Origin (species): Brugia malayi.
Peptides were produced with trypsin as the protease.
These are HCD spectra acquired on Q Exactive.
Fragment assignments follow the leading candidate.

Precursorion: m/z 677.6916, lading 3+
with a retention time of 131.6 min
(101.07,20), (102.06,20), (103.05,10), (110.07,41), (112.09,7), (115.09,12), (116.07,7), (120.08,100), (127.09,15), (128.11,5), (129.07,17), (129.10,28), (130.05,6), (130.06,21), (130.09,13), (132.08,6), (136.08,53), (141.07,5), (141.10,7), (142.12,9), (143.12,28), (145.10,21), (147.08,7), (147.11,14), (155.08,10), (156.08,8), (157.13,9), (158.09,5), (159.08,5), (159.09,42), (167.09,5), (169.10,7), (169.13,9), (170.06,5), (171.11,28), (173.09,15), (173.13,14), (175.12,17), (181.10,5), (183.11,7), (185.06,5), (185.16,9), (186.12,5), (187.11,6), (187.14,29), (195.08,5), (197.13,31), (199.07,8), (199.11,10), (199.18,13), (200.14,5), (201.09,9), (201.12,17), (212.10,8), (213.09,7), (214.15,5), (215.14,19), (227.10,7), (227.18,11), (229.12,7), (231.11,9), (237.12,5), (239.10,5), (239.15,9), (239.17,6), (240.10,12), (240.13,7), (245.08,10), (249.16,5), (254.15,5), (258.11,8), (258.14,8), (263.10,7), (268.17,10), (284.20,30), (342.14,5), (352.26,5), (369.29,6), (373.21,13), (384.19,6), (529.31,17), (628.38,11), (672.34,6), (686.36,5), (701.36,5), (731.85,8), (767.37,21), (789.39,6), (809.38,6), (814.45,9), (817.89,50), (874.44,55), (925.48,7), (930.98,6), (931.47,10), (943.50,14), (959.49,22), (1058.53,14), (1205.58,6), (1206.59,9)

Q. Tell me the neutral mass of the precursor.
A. Multiplying (m/z − 1.00728) by 3 gives a neutral mass of 2030.053 Da.

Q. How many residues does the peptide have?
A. Number of residues: 17.

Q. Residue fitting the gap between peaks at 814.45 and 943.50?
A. The distance between the peaks is 129.05, which fits the residue mass of glutamate (E), 129.04.

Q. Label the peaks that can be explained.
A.
120.08  imm(F)
874.44  y14²⁺
817.89  y13²⁺
159.09  imm(W)
284.20  b3
171.11  b2
129.10  y1-H2O
143.12  a2
959.49  y16²⁺
767.37  y12²⁺
102.06  imm(E)
101.07  imm(Q)
529.31  y4
1058.53  y8
147.11  y1
943.50  y7
373.21  y3
130.09  y1-NH3
628.38  y5
931.47  y15²⁺ 13C
814.45  y6
731.85  y11²⁺
258.14  y2-H2O
112.09  imm(R-NH3)
925.48  y7-H2O
1205.58  y9
809.38  y13-NH3²⁺
187.11  y3²⁺
930.98  y15²⁺

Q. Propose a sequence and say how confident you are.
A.
* LGILTAEQFDEWVRPEK: 0.99

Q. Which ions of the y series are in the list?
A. y1, y3, y4, y5, y6, y7, y8, y9, y11, y12, y13, y14, y15 and y16.